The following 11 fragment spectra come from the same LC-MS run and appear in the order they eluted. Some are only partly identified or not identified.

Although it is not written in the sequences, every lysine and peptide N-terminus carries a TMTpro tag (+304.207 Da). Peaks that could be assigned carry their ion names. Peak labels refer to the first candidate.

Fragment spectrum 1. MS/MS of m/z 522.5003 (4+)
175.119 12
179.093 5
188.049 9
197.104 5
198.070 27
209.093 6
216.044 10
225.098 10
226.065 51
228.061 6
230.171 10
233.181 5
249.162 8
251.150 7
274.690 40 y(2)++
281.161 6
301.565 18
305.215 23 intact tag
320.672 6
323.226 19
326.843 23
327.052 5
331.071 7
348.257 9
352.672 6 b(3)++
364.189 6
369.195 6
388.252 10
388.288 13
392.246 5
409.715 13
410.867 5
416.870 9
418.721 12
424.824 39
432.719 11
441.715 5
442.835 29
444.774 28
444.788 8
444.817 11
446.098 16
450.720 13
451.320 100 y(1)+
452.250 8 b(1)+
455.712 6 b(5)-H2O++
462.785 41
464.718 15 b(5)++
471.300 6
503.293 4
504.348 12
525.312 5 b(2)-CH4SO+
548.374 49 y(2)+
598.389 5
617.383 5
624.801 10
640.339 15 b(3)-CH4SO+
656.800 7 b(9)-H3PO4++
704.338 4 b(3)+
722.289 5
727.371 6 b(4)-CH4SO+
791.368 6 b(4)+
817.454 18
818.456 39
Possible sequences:
#1 M[Oxidation]HDSHLS[Phospho]SDEPK 0.50
#2 M[Oxidation]HDSHLSS[Phospho]DEPK 0.45
Protein match: Excitatory amino acid transporter 2 (Slc1a2, P43006) | Location: 18-29

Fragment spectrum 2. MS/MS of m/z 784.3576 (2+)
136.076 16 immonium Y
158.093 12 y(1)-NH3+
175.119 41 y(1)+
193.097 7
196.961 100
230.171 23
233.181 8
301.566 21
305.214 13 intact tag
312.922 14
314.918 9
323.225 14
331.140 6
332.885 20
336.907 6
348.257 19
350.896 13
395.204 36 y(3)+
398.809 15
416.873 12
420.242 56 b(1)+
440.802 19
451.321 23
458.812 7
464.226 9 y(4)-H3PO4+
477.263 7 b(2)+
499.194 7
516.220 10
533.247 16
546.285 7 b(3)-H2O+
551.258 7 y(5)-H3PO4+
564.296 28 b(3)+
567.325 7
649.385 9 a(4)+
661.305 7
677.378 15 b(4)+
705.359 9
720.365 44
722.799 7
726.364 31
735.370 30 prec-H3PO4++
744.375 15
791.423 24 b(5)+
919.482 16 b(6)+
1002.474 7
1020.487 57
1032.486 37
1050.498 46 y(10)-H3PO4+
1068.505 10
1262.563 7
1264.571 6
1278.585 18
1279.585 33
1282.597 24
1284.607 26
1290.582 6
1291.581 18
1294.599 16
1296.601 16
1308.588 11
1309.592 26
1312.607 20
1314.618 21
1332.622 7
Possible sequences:
#1 DGSLNQSS[Phospho]GYR 0.95
Modifications: phosphorylation on S8 | Share of listed intensity explained: 30% | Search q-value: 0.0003 | Protein match: Tyrosine-protein kinase Fyn (Fyn, P39688) | Location: 19-29

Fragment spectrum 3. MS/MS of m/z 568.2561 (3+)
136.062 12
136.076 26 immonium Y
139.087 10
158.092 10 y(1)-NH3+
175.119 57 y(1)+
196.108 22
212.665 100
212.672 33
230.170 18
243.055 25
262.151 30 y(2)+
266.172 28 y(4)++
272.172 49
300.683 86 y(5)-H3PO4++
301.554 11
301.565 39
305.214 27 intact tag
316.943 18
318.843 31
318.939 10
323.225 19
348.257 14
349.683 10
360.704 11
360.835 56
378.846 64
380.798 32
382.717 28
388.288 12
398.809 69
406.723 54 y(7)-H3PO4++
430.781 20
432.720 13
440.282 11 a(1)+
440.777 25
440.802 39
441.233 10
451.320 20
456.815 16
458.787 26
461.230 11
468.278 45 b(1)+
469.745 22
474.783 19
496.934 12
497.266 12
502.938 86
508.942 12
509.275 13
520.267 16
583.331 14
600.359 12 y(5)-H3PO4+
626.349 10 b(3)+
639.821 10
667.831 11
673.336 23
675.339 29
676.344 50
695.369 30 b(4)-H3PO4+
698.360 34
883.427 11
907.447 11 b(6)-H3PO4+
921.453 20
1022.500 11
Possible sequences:
#1 YTGS[Phospho]PDS[Phospho]LRSR 0.95
Modifications: phosphorylation on S4 and phosphorylation on S7 | Share of listed intensity explained: 26% | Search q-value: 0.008

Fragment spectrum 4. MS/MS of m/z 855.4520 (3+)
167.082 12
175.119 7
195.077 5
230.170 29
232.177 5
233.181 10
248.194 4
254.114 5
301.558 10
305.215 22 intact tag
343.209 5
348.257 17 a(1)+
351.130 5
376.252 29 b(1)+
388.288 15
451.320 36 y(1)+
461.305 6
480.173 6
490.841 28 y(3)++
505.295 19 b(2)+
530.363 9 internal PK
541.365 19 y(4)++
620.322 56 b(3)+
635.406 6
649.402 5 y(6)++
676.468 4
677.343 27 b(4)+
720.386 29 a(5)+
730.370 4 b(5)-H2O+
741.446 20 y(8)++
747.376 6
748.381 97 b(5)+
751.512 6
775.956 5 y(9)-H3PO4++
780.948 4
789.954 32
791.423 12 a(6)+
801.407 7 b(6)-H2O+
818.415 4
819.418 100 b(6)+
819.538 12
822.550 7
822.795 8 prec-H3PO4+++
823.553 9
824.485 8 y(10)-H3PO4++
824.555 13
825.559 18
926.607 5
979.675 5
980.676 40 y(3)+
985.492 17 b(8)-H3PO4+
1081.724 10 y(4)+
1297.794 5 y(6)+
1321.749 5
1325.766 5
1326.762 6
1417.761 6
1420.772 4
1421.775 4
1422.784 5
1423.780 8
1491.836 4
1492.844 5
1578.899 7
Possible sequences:
#1 AEDGAAPS[Phospho]PSSETPKK 0.99
Modifications: phosphorylation on S8 | Share of listed intensity explained: 67% | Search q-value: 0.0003 | Protein match: Myristoylated alanine-rich C-kinase substrate (Marcks, P26645) | Location: 131-146

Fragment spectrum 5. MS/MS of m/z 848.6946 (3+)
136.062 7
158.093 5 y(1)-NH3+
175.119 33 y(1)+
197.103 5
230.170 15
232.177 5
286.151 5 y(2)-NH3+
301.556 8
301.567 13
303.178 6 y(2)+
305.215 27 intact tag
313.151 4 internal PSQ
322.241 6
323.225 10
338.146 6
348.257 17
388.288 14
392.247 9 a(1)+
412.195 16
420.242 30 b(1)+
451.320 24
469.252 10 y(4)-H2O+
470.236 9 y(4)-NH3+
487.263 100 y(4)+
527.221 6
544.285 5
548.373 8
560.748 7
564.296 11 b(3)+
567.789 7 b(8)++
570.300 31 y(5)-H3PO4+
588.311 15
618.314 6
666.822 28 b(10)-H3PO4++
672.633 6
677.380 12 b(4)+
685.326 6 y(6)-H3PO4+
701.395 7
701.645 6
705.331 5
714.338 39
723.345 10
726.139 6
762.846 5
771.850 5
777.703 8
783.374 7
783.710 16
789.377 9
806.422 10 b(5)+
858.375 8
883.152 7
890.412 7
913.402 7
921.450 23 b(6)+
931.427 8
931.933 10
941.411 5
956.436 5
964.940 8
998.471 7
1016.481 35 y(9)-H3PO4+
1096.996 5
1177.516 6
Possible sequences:
#1 DSGLEDGRES[Phospho]PSFDT[Phospho]PSQR 0.80
#2 DSGLEDGRES[Phospho]PS[Phospho]FDTPSQR 0.20
Protein match: Sodium-driven chloride bicarbonate exchanger (Slc4a10, Q5DTL9) | Location: 80-98

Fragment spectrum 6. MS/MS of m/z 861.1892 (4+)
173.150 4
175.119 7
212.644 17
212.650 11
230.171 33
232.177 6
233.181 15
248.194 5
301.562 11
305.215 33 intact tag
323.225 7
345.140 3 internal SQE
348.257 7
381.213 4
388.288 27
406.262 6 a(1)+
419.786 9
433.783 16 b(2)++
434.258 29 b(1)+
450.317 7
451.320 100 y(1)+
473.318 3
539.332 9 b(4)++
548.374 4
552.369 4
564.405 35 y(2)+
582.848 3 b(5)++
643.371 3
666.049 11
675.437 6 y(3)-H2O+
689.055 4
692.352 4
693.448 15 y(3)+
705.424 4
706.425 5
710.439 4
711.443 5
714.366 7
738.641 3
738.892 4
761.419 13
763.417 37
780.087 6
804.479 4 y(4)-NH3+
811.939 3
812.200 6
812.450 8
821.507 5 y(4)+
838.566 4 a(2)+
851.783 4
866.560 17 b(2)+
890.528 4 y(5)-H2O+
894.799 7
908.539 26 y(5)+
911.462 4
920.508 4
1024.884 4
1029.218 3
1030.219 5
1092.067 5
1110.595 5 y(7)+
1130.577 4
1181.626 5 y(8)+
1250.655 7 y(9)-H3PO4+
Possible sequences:
#1 EKPNSGGTKS[Phospho]DS[Phospho]ASDSQEIK 0.45
#2 EKPNSGGT[Phospho]KSDS[Phospho]ASDSQEIK 0.25
#3 EKPNSGGT[Phospho]KS[Phospho]DSASDSQEIK 0.10
#4 EKPNS[Phospho]GGTKSDS[Phospho]ASDSQEIK 0.05
#5 other 0.15
Protein match: Glycylpeptide N-tetradecanoyltransferase 2 (Nmt2, O70311) | Location: 57-76

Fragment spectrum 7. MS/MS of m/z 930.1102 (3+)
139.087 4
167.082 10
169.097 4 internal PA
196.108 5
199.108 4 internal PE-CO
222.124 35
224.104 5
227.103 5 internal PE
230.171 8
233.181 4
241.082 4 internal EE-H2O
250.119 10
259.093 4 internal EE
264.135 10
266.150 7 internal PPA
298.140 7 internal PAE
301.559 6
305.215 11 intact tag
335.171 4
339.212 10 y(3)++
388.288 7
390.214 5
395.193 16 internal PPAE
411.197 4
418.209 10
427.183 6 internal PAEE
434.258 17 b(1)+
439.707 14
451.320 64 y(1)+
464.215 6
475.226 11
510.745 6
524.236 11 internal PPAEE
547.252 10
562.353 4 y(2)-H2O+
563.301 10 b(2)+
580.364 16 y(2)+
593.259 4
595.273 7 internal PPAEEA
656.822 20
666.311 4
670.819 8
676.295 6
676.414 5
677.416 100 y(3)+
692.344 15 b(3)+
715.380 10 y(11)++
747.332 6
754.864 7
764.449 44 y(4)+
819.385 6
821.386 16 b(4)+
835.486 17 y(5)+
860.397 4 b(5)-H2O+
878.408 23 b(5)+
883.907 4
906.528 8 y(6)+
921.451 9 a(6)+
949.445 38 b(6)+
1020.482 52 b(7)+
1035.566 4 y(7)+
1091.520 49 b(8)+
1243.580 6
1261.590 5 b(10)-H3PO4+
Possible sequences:
#1 EEEEGAAATS[Phospho]PPAEEAASPEK 0.90
#2 EEEEGAAAT[Phospho]SPPAEEAASPEK 0.05
Modifications: phosphorylation on S10 | Share of listed intensity explained: 71% | Protein match: Neurofilament heavy polypeptide (Nefh, P19246) | Location: 491-511

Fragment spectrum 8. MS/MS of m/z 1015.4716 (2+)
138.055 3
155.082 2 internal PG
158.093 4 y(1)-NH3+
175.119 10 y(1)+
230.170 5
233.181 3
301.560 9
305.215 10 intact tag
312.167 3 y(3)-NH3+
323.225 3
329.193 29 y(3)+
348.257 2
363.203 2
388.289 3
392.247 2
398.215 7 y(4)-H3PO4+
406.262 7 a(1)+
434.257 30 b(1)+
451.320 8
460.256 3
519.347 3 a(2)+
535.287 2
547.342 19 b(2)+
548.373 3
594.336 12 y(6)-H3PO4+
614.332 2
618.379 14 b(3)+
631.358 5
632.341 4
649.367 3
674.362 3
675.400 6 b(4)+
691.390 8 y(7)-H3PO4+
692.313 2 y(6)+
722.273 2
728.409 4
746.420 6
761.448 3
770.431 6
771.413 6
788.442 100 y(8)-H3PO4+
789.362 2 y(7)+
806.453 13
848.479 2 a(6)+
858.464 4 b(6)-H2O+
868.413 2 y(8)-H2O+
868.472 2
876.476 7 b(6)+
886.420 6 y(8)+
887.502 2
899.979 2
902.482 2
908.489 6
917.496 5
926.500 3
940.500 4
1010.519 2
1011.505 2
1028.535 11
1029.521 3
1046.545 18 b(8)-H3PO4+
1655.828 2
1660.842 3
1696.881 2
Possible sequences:
#1 ELAGNSST[Phospho]PPPVS[Phospho]PGR 0.90
#2 ELAGNSS[Phospho]TPPPVS[Phospho]PGR 0.05
Modifications: phosphorylation on T8 and phosphorylation on S13 | Share of listed intensity explained: 66% | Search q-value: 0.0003 | Protein match: B-cell lymphoma/leukemia 11B (Bcl11b, Q99PV8) | Location: 369-384

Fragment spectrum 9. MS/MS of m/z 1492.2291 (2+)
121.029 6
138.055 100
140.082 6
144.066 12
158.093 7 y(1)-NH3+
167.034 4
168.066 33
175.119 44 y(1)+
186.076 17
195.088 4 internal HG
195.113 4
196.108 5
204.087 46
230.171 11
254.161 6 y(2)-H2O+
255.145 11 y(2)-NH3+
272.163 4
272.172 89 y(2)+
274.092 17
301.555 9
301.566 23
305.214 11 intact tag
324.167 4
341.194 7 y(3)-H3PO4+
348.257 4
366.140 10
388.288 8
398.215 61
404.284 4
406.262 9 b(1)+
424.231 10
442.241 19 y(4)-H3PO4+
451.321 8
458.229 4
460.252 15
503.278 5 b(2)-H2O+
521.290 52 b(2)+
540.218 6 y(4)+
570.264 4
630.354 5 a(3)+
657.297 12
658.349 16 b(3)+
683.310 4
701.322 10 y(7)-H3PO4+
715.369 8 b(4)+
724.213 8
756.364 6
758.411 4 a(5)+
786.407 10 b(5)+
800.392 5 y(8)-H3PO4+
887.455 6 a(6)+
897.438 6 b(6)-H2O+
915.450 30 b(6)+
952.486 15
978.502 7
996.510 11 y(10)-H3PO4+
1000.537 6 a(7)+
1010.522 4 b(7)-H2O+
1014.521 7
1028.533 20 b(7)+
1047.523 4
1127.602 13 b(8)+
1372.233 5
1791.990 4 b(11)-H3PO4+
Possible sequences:
#1 TDHGAEIVYKS[Phospho]PVVSGDTS[Phospho]PR 0.95
Modifications: phosphorylation on S11 and phosphorylation on S19 | Share of listed intensity explained: 46% | Protein match: Microtubule-associated protein tau (Mapt, P10637) | Location: 678-698

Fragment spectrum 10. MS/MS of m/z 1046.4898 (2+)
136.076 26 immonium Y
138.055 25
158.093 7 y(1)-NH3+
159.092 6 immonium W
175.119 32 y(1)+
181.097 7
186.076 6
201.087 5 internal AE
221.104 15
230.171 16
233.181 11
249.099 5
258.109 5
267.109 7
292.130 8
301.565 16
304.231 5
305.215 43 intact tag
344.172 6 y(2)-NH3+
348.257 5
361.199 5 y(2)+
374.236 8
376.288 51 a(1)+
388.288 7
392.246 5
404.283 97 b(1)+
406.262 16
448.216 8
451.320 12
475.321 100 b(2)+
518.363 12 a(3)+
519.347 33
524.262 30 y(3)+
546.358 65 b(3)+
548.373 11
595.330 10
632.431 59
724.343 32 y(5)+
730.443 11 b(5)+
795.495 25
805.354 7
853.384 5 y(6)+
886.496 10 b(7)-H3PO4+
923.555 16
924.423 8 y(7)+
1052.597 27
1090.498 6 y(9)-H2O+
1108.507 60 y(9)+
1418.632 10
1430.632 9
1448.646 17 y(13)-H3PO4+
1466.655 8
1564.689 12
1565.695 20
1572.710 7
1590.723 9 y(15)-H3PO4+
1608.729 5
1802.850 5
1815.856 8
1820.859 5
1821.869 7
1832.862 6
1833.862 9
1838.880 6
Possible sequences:
#1 VAAPSSS[Phospho]PSAEAEYWR 0.85
#2 VAAPSS[Phospho]SPSAEAEYWR 0.15
Modifications: phosphorylation on S7 | Share of listed intensity explained: 57% | Protein match: Brefeldin A-inhibited guanine nucleotide-exchange protein 3 (Arfgef3, Q3UGY8) | Location: 1640-1655

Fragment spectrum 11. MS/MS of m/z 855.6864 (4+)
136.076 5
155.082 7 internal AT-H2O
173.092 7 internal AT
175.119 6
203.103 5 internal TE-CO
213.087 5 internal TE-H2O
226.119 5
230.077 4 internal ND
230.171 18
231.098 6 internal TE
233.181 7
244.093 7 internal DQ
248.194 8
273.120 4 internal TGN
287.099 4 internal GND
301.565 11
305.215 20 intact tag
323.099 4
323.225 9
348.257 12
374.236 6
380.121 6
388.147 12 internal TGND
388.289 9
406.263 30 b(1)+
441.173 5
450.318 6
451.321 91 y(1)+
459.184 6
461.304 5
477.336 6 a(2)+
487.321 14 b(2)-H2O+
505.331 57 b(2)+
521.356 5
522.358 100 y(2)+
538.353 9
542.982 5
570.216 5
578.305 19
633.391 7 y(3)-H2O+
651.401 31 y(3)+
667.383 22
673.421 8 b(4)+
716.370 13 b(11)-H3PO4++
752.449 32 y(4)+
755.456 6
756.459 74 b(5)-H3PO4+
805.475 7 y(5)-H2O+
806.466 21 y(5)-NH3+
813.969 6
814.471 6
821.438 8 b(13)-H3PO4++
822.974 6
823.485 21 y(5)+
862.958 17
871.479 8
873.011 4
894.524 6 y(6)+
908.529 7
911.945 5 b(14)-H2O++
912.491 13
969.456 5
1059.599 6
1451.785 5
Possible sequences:
#1 TVPAT[Phospho]PPRTGS[Phospho]PLTVATGNDQAATEAK 0.80
#2 TVPAT[Phospho]PPRT[Phospho]GSPLTVATGNDQAATEAK 0.10
#3 other 0.10
Protein match: SH3-containing GRB2-like protein 3-interacting protein 1 (Sgip1, Q8VD37) | Location: 255-281

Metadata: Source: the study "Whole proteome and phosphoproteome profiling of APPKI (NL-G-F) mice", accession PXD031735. This sample is of Mus musculus origin. Brains lysed, digested, labeled with 16 TMT tags and pooled; basic pH RP fractionation, 95% phosphopeptide enrichment and 5% whole proteome; nano-LC 2.5 h (proteome) or 4 h (phospho) gradient on Q Exactive HF. Sample details: material: brain. Proteolytic enzyme: trypsin. MS instrument: Q Exactive HF | fragmentation: HCD.